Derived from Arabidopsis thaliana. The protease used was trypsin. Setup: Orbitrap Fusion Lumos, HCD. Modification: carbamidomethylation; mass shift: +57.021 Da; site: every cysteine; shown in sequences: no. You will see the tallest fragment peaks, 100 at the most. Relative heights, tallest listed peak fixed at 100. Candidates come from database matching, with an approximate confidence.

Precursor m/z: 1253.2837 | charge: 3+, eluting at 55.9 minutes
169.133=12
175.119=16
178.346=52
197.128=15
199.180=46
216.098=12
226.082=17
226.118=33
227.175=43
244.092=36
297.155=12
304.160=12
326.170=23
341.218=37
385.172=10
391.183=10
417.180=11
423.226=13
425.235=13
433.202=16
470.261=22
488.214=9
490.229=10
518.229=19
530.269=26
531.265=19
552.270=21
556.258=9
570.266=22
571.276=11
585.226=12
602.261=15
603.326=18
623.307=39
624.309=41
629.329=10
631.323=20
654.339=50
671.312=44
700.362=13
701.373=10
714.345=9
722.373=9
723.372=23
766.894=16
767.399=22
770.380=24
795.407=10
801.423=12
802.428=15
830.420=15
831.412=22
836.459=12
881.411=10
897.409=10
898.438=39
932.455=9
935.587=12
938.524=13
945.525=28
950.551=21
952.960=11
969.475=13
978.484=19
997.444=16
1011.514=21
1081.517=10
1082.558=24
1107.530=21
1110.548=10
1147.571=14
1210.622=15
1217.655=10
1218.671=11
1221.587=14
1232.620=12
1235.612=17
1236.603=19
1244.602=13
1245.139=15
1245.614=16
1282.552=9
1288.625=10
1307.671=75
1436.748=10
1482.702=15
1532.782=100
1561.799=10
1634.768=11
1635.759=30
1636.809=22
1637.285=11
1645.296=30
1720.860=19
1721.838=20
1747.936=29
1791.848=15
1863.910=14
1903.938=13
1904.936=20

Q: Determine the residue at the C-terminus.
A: Arginine, R.

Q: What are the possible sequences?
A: LINEPVEGGGESGNLLGQMAAGMPQPQAIQVTHEER (confidence 99%)

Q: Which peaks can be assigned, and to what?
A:
y13 1532.78
y11 1307.67
y11^2+ 654.34
a2 199.18
y5 671.31
b2 227.18
y7 898.44
b3 341.22
int. EGG 244.09
y9 1082.56
y6 770.38
int. EPV 326.17
y13^2+ 13C 767.40
b17 1636.81
b4 470.26
y4 570.27
y8 1011.51
y15 1720.86
int. EGG-H2O 226.08
y13^2+ 766.89
y1 175.12
y3 433.20
y10 1210.62
b13-H2O 1221.59
int. PQA 297.16
y2 304.16
y20-NH3^2+ 1081.52
y24^2+ 1288.63
y7-NH3 881.41
b16-H2O 1561.80

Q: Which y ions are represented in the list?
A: y1, y2, y3, y4, y5, y6, y7, y8, y9, y10, y11, y13, y15 and y24.

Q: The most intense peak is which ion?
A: The peak at m/z 1532.782 comes from y13, that is, the last 13 residues (PQPQAIQVTHEER), charge 1+.

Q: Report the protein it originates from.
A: Ubiquitin receptor RAD23c (RAD23C, Q84L31), residues 341 to 376 (not unique: other genes encoding it, 2).